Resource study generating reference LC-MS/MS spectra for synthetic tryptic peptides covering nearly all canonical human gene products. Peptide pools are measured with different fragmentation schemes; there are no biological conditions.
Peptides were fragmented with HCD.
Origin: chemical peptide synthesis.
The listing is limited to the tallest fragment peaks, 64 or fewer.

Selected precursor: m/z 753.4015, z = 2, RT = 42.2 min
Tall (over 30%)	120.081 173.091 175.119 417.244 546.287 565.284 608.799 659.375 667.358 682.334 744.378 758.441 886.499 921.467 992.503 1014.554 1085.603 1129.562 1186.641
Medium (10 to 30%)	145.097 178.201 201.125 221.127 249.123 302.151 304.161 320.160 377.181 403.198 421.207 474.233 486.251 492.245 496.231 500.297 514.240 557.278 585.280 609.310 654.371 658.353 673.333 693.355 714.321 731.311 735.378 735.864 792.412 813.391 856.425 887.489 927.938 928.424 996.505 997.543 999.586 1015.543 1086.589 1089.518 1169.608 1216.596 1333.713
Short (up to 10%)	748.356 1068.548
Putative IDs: {"TAFTAQQVLELER": "very high"}
Theoretical neutral mass: 1504.7886 Da
Mass error: -0.1 ppm
Ion assignments: immonium F at 120.081; a2 at 145.097; b2 at 173.091; y1 at 175.119; internal FT-28 at 221.127; internal FT at 249.123; b3-18 at 302.151; y2 at 304.161; b3 at 320.160; b4-18 at 403.198; y3 at 417.244; b4 at 421.207; b5-18 at 474.233; b5 at 492.245; y4 at 546.287; y11-18^2+ at 658.353; y5 at 659.375; y11^2+ at 667.358; b7 at 748.356; y6 at 758.441; y7 at 886.499; y8 at 1014.554; y9 at 1085.603; y10-17 at 1169.608; y10 at 1186.641; y11 at 1333.713